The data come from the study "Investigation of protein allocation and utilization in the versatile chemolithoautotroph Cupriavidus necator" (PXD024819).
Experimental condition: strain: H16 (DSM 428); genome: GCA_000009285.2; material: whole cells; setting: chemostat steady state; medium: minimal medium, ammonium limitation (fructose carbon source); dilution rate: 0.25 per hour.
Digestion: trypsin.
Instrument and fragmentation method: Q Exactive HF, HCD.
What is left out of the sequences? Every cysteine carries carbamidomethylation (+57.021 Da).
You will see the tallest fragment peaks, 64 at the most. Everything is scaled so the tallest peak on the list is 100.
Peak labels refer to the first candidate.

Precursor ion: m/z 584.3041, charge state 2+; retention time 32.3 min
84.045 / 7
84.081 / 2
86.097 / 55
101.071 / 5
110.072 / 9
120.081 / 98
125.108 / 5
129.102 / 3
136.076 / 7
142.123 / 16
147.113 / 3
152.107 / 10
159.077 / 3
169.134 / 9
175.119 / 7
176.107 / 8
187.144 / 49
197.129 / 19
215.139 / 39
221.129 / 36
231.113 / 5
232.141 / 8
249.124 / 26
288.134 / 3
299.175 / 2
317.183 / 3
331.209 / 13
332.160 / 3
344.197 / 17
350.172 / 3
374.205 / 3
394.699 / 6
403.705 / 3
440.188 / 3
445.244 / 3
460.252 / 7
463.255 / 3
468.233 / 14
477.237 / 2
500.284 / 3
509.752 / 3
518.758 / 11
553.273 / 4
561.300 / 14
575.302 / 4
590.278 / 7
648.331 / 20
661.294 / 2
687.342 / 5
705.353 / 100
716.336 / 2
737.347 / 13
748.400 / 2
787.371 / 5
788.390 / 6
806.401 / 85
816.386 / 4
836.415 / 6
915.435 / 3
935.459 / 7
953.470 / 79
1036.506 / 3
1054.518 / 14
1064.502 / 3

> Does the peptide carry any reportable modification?
No, there is none to report.

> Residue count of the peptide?
Residue count: 11.

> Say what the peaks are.
y1 +R at 175.119; y2 +G at 232.141; y3 +V at 331.209; y4 +E at 460.252; y5 +T at 561.300; y6 +S at 648.331; y7 +G at 705.353; y8 +T at 806.401; y8++ at 403.705; y9 +F at 953.470; y9++ at 477.237; y10 +T at 1054.518; b2 +LT at 215.139; b4 +FT at 463.255; y7-H2O at 687.342; y8-H2O at 788.390; y8-H2O++ at 394.699; y9-H2O at 935.459; y9-H2O++ at 468.233; y10-H2O at 1036.506; y10-H2O++ at 518.758; b2-H2O at 197.129; b3-H2O at 344.197; b4-H2O at 445.244; a2 at 187.144; p-H2O++ at 575.302; TG internal at 159.077; TF-CO internal at 221.129; TF-H2O internal at 231.113; TF internal at 249.124; TFT-H2O internal at 332.160; TFT internal at 350.172; imm E-H2O at 84.045; imm L/I at 86.097; imm F at 120.081

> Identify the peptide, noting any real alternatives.
LTFTGSTEVGR
How sure: 99%
Lower-ranked matches: none close

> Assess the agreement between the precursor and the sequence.
The calculated m/z comes out at 584.3039, for an error of +0.4 ppm.

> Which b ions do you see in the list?
b2 and b4.

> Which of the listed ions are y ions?
y1, y2, y3, y4, y5, y6, y7, y8, y9 and y10.

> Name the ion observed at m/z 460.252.
m/z 460.252, ion y4, the last 4 residues (EVGR), charge 1+.